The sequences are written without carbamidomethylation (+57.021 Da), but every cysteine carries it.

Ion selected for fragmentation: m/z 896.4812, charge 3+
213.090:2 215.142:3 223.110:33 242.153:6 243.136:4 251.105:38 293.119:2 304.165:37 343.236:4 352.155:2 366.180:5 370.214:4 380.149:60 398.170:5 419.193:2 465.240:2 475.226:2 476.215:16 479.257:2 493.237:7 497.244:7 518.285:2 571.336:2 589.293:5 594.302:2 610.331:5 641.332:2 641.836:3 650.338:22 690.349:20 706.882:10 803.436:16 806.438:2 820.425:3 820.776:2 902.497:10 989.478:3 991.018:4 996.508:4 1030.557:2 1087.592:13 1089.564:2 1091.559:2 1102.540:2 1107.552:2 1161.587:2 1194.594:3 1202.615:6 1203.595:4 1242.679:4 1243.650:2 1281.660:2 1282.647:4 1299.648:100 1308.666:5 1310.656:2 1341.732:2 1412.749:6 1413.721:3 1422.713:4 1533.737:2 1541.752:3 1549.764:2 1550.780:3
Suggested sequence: DIHLDLPSNNNLVSKDTEEPLPVK
Assignment confidence: 90%
Mods: none | Theoretical neutral mass: 2686.3814 Da | Precursor error: +15.0 ppm | Bond coverage: 6 of 23 | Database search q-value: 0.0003 | Species: Homo sapiens | Residues the ladder does not order: D1-H3, D5-L6, P7-L12, S14-L21, P22-K24
Fragment matches: 366.180 b3, 991.018 y18++, 1242.679 y11, 343.236 y3, 1341.732 y12, 479.257 b4, 1107.552 b20-H2O++

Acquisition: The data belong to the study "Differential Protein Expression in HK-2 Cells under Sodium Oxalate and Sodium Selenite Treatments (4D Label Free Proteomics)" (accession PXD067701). The specimen is from Homo sapiens. Sample details: strain: HK-2; material: cells. Digested with trypsin. Setup: Q Exactive, HCD.